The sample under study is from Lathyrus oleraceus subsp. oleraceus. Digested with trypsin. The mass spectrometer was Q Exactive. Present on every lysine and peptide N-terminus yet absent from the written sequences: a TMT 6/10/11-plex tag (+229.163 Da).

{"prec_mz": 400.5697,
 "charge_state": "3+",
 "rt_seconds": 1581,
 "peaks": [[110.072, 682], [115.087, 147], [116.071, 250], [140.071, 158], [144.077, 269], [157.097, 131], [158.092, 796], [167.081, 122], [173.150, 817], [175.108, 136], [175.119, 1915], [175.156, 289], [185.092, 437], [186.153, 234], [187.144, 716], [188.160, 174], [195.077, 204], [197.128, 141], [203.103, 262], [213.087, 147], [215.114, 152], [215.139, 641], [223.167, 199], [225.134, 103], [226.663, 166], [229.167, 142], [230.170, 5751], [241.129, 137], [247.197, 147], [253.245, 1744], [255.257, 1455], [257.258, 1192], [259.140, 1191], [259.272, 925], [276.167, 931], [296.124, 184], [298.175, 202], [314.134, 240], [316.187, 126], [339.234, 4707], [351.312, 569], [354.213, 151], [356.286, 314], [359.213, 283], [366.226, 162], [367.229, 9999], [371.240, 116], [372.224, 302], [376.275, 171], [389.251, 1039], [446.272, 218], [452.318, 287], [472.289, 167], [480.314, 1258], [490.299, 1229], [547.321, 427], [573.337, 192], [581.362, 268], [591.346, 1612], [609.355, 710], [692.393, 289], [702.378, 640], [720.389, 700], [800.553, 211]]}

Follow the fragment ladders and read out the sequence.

Neutral precursor mass: 1198.687 Da, from m/z 400.5697 at charge 3+.

Reading from the C-terminal end, the y series starts at water plus a proton (19.018):
y1 175.119: +156.101 = R
y2 276.167: +101.048 = T
y3 389.251: +113.084 = L/I
y4 490.299: +101.048 = T
y5 591.346: +101.047 = T
y6 720.389: +129.043 = E
Step from the final y ion to the whole peptide (MH+): 479.31 = a gap consistent with H + L/I, after taking off the terminal +229.16

b series, N-terminal residue first, counted from a proton (1.007):
b1 367.229: +366.222 = H with the terminal +229.16
b2 480.314: +113.085 = L/I
b3 609.355: +129.041 = E

The peptide assignment is HIETTLTR, for which the calculated mass is 1198.687 Da. The steps do not tell L from I, so the letters chosen there are not shown by the ladders.

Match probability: 99%
Assignments:
y1 +R: 175.119
y2 +T: 276.167
y3 +L: 389.251
y4 +T: 490.299
y5 +T: 591.346
y6 +E: 720.389
b1 +H: 367.229
b2 +I: 480.314
b3 +E: 609.355
y1-NH3: 158.092
y2-NH3: 259.140
y3-H2O: 371.240
y3-NH3: 372.224
y4-H2O: 472.289
y5-H2O: 573.337
y6-H2O: 702.378
b4-H2O: 692.393
a1: 339.234
a2: 452.318
a3: 581.362
int. TT-CO: 175.108
int. TT-H2O: 185.092
int. TL-CO: 187.144
int. TL-H2O: 197.128
int. TT: 203.103
int. TL: 215.139
int. TTL-H2O: 298.175
int. TTL: 316.187
immonium H: 110.072
tag ion: 230.170